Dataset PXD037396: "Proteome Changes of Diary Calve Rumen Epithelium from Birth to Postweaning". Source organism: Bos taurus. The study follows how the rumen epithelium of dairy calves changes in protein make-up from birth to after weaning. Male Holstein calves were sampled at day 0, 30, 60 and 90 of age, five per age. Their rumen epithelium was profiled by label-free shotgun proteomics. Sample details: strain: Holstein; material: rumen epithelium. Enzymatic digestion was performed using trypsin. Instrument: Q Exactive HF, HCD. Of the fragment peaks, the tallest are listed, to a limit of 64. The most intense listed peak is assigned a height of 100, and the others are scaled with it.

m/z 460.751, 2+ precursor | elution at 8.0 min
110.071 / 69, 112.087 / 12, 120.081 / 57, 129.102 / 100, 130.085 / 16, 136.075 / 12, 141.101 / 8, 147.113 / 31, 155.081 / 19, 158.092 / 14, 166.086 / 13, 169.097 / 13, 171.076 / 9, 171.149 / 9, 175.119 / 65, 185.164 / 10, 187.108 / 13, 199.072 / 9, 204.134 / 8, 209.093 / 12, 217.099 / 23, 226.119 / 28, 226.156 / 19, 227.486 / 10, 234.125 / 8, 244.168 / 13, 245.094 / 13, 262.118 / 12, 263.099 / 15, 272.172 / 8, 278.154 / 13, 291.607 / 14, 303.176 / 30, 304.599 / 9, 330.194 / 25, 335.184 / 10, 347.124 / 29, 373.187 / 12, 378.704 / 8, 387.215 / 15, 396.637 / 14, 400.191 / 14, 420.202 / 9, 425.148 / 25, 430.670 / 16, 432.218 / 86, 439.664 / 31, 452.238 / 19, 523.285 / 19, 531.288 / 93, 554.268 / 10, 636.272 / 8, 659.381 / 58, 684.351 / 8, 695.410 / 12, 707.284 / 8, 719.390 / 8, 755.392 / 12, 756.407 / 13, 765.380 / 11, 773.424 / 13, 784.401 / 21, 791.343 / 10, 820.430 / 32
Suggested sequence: FNKVEAGR, confident, 99%
Modifications: none | Matched intensity: 40% | Backbone bonds with an ion: 6 of 7 | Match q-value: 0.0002
Ion assignments: imm(R-17) 112.087; imm(F) 120.081; y_1-17 158.092; y_1 175.119; a_2 234.125; b_2-17 245.094; b_2 262.118; y_3 303.176; y_6^2+ 330.194; b_3-17 373.187; y_7-17^2+ 378.704; y_7^2+ 387.215; y_4 432.218; precursor-17^2+ 452.238; y_5 531.288; y_6 659.381; y_7 773.424